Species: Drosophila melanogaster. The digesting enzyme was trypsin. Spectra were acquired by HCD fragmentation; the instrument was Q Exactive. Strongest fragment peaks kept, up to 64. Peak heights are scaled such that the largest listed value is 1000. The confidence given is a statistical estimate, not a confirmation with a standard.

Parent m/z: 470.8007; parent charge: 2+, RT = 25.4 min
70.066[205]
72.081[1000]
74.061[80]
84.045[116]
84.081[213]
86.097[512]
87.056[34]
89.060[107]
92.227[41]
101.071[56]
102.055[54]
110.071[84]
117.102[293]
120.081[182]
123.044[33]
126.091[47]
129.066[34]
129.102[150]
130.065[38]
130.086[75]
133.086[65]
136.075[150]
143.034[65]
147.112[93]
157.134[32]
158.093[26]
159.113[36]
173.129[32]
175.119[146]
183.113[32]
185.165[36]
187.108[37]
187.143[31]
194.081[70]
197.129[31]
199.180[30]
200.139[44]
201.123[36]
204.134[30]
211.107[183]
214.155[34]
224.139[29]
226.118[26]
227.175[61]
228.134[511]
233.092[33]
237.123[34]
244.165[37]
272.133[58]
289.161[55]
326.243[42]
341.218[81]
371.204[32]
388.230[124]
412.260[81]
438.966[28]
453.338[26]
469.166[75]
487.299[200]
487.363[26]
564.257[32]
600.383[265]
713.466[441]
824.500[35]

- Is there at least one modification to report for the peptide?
  None to report.

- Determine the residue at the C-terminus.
  Residue: arginine (R).

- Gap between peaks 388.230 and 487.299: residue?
  gap=99.069; residue=valine (V); residue mass=99.068

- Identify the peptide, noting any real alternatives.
  VQLLVVNR
Estimated confidence: 0.99

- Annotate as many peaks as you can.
  y1 = 175.12 | y2 = 289.16 | y3 = 388.23 | y4 = 487.30 | y5 = 600.38 | y6 = 713.47 | b2 = 228.13 | b3 = 341.22 | y1-NH3 = 158.09 | y2-NH3 = 272.13 | y3-NH3 = 371.20 | y7-NH3 = 824.50 | b2-NH3 = 211.11 | a2 = 200.14 | int. LL-CO = 199.18 | int. LL = 227.18 | int. LLV = 326.24 | imm(V) = 72.08 | imm(Q-NH3) = 84.05 | imm(L/I) = 86.10 | imm(N) = 87.06 | imm(Q) = 101.07

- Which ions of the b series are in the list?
  b2 and b3.

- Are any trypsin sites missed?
  None present.